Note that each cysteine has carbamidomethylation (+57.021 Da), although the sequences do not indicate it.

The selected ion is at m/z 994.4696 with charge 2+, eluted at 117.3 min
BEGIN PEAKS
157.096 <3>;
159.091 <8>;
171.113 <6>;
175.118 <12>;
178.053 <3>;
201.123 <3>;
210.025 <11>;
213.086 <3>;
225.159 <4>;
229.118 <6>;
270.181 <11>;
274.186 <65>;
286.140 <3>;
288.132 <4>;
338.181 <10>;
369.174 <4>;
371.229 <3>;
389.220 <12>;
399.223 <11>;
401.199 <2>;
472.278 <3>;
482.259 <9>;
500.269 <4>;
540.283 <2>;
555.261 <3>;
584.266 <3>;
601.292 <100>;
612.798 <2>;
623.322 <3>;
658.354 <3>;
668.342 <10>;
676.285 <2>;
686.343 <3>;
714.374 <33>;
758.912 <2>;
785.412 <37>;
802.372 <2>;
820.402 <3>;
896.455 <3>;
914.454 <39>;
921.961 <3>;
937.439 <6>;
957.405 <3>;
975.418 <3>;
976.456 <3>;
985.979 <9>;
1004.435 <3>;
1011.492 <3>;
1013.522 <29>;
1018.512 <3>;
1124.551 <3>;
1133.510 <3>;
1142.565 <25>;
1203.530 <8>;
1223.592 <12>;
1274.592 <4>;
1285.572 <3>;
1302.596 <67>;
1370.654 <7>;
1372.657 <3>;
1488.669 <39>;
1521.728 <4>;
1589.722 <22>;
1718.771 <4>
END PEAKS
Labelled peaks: int(GV) 157.096 | Imm-W 159.091 | b2 171.113 | y1 175.118 | int(VE-CO) 201.123 | int(PD) 213.086 | int(VE) 229.118 | b3 270.181 | y2 274.186 | int(GVE) 286.140 | int(TW) 288.132 | a4 371.229 | b4 399.223 | a5 472.278 | b5-H2O 482.259 | b5 500.269 | y5-NH3 584.266 | y5 601.292 | a6 658.354 | b6-H2O 668.342 | b6 686.343 | y6 714.374 | y7 785.412 | y8 914.454 | b8-H2O 957.405 | b8 975.418 | y9 1013.522 | y10-H2O 1124.551 | y10 1142.565 | b10 1203.530 | y11-NH3 1285.572 | y11 1302.596 | y12 1488.669 | y13 1589.722 | y14 1718.771
Ranked matches:
- LGVETWCEVEALPDDVR 90%
Molecular formula: C86H134N22O30S
Error: -5.6 ppm
Intensity explained: 82%
Cleavages seen: 13 of 16
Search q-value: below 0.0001
Protein's organism: Pseudomonas aeruginosa
Observed mass: 1986.925 Da
Residues whose order the peaks leave open: L1-G2, P13-D15

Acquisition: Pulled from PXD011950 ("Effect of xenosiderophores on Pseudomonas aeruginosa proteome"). The material is from Pseudomonas aeruginosa PAO1. Recorded for this sample: strain: PAO1; material: cell lysate; medium: iron-starvation medium. Enzyme: trypsin. MS instrument: Q Exactive.